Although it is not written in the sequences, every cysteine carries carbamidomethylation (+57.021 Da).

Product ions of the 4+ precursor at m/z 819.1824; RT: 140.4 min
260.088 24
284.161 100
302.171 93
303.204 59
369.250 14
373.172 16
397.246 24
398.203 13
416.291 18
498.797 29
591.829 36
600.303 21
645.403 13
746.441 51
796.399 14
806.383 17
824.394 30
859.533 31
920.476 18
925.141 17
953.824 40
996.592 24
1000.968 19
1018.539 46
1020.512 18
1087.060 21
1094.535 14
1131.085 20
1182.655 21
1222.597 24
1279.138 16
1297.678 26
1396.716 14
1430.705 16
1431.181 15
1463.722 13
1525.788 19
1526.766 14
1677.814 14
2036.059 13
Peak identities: y3+ +VGK (303.204), y4+ +I (416.291), y6+ +TQ (645.403), y7+ +T (746.441), y8+ +I (859.533), y9+ +H (996.592), y9++ (498.797), y11+ +GE (1182.655), y11++ (591.829), y12+ +D (1297.678), y14+ +EV (1525.788), y17++ +NSI (920.476), y19+ +PV (2036.059), y19++ (1018.539), y20++ +H (1087.060), y27+++ (953.824), b3+ +TVT (302.171), b3-H2O+ (284.161), b4-H2O+ (397.246), b29-H2O++ (1526.766), internal SGD (260.088), internal ISGD (373.172), internal PVNS (398.203)
Peptide call: TVTISGDLNLSHPVNSIEVDGEHITTQIVGK, very high
Modified residues: none
Elemental formula: C141H233N39O50
Monoisotopic mass: 3272.6888 Da
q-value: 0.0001
Species: Caenorhabditis elegans
Observed mass: 3272.700 Da

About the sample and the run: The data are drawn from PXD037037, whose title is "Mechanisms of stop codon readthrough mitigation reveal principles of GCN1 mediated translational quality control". The study's record names Caenorhabditis elegans and Homo sapiens. Proteins were digested with trypsin. Instrument: Q Exactive HF, HCD.